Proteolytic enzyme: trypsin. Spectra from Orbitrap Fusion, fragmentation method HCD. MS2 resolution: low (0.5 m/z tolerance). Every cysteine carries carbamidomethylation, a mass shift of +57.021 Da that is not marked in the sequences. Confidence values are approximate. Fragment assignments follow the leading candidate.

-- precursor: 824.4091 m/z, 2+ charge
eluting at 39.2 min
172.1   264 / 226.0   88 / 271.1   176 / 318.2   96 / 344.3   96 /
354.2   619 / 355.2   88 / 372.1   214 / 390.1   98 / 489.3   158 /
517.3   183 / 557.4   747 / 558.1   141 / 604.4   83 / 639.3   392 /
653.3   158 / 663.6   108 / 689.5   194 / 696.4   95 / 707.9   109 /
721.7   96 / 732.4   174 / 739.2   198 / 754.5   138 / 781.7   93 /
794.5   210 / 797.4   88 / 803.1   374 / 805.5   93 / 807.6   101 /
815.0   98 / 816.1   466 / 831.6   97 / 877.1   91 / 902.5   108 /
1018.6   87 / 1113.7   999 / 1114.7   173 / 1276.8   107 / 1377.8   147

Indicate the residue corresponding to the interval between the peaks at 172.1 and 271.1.
Here the gap is 99.0, a match for valine (V) with its residue mass of 99.1.

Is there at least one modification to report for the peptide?
Yes, list carbamylation on the N-terminus.

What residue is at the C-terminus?
Arginine, i.e. R.

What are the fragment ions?
y4+ = 489.3 | y6+ = 732.4 | y7+ = 831.6 | y8+ = 902.5 | y10+ = 1113.7 | y10++ = 557.4 | y11+ = 1276.8 | y11++ = 639.3 | y12+ = 1377.8 | y12++ = 689.5 | y13++ = 739.2 | b1+ = 172.1 | b2+ = 271.1 | b3+ = 372.1 | b3-H2O+ = 354.2 | b4-H2O+ = 517.3 | a3+ = 344.3 | y5+ or a5+ = 604.4 | y10+ isotope = 1114.7

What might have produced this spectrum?
(+43.01)-QVTYPNAVKDEQGR (confidence 90%)

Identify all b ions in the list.
b1, b2 and b3.

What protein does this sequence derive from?
Inosine-5'-monophosphate dehydrogenase (guaB, A0A1S1P243), residues 212 to 225.

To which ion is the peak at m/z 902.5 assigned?
The peak at m/z 902.5 is assigned to y8+, which represents the last 8 residues (AVKDEQGR), charge 1+.